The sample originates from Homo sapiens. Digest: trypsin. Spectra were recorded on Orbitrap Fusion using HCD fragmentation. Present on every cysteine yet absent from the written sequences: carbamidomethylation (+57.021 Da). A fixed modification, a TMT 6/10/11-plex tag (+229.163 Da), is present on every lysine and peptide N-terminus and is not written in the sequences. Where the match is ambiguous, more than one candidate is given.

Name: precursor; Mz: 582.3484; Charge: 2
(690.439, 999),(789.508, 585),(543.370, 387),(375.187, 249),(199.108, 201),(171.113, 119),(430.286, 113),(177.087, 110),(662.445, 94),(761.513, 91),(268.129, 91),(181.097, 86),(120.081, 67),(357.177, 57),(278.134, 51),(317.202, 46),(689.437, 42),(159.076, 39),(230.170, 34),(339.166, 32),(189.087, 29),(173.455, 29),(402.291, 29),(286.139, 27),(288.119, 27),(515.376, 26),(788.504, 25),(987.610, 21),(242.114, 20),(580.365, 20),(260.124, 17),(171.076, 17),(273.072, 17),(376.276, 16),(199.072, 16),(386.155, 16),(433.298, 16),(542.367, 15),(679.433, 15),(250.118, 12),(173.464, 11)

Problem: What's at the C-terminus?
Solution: A (alanine).

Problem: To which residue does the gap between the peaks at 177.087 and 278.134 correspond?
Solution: For a gap of 101.047, the match is threonine (T), with residue mass 101.048.

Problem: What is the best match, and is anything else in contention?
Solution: SILFVPTSA (near certain, 99%)

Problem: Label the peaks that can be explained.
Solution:
690.44,b(4)
789.51,b(5)
543.37,b(3)
375.19,y(4)
199.11,PT internal
171.11,PT-CO internal
430.29,b(2)
177.09,y(2)
662.45,a(4)
761.51,a(5)
268.13,PTS-H2O internal
181.10,PT-H2O internal
120.08,immonium F
357.18,y(4)-H2O
278.13,y(3)
317.20,b(1)
159.08,y(2)-H2O
230.17,intact tag
189.09,TS internal
402.29,a(2)
286.14,PTS internal
515.38,a(3)
987.61,b(7)
260.12,y(3)-H2O
171.08,TS-H2O internal

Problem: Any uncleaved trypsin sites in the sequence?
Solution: No.

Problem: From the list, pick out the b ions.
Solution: b1, b2, b3, b4, b5 and b7.

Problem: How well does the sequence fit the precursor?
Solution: Error +1.9 ppm vs. calculated m/z 582.3473.